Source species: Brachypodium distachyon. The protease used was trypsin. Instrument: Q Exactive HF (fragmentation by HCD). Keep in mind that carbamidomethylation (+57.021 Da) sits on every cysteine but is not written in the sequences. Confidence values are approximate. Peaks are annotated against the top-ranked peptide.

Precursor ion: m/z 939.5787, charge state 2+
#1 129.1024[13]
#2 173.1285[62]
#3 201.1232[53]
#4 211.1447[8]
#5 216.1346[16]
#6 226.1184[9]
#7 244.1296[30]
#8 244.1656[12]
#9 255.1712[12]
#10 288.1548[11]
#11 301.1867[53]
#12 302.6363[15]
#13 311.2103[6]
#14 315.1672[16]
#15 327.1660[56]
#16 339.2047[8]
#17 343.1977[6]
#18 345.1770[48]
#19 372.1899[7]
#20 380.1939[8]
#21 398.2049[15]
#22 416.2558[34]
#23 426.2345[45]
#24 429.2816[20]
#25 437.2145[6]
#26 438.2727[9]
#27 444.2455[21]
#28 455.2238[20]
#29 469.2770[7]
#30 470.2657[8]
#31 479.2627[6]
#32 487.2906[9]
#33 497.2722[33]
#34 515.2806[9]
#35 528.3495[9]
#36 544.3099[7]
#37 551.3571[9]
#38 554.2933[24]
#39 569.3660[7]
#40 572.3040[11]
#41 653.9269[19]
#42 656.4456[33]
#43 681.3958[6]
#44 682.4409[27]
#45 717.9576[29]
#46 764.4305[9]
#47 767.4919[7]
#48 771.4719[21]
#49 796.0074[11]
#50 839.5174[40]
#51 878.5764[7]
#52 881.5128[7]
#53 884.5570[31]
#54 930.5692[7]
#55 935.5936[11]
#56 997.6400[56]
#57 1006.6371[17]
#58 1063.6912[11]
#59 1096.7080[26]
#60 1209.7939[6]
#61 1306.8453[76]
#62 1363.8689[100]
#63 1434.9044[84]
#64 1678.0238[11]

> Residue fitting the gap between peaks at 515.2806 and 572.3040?
A difference of 57.0234 is observed; it matches glycine (G), residue mass 57.0215.

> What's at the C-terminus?
K = lysine.

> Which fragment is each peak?
- 244.1656: y2 +PK
- 301.1867: y3 +G
- 429.2816: y4 +K
- 528.3495: y5 +V
- 656.4456: y6 +K
- 771.4719: y7 +D
- 884.5570: y8 +L
- 997.6400: y9 +I
- 1096.7080: y10 +V
- 1209.7939: y11 +L
- 1306.8453: y12 +P
- 653.9269: y12 2+
- 1363.8689: y13 +G
- 682.4409: y13 2+
- 1434.9044: y14 +A
- 717.9576: y14 2+
- 767.4919: y15 2+ +V
- 796.0074: y16 2+ +G
- 1678.0238: y17 +S
- 839.5174: y17 2+
- 201.1232: b2 +TV
- 288.1548: b3 +S
- 345.1770: b4 +G
- 444.2455: b5 +V
- 515.2806: b6 +A
- 572.3040: b7 +G
- 881.5128: b10 +PLV
- 129.1024: y1-H2O
- 327.1660: b4-H2O
- 426.2345: b5-H2O
- 497.2722: b6-H2O
- 554.2933: b7-H2O
- 764.4305: b9-H2O
- 173.1285: a2
- 487.2906: a6
- 544.3099: a7
- 930.5692: parent-H2O 2+
- 211.1447: PL internal
- 216.1346: DK-CO internal
- 226.1184: AGP internal
- 244.1296: DK internal
- 315.1672: SGVA internal
- 339.2047: AGPL internal
- 343.1977: DKV internal

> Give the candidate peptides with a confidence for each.
TVSGVAGPLVILDKVKGPK (99%)

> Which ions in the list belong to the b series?
b2, b3, b4, b5, b6, b7 and b10.

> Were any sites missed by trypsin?
Uncut after K14 and K16; total 2.